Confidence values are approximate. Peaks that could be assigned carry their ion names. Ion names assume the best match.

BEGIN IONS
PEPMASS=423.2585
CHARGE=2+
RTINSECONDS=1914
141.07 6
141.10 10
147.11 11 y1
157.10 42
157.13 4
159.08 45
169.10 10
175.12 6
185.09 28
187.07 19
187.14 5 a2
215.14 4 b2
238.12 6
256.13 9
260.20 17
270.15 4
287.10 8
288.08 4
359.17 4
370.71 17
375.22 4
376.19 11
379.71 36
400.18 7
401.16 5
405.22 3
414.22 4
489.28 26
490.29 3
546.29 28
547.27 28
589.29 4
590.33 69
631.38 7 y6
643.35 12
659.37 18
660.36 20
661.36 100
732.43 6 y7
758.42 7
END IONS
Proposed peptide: ITSVLQGK (highly likely)
Modified residues: none | Formula: C37H68N10O12 | Calculated mass: 844.5018 Da | Precursor mass error: +0.7 ppm | Backbone bonds with an ion: 3 of 7 | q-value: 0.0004 | Source protein: Alanine--tRNA ligase (CHLRE_02g143200v5, A0A2K3E3Y9) | Location: 463-470 | Precursor neutral mass: 844.502 Da | Order not fixed by the main ion series: S3-G7

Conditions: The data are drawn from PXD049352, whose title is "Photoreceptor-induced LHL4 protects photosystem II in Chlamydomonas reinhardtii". Sample from Chlamydomonas reinhardtii. Digestion of the proteins employed trypsin. For these measurements the instrument was Orbitrap Exploris 480.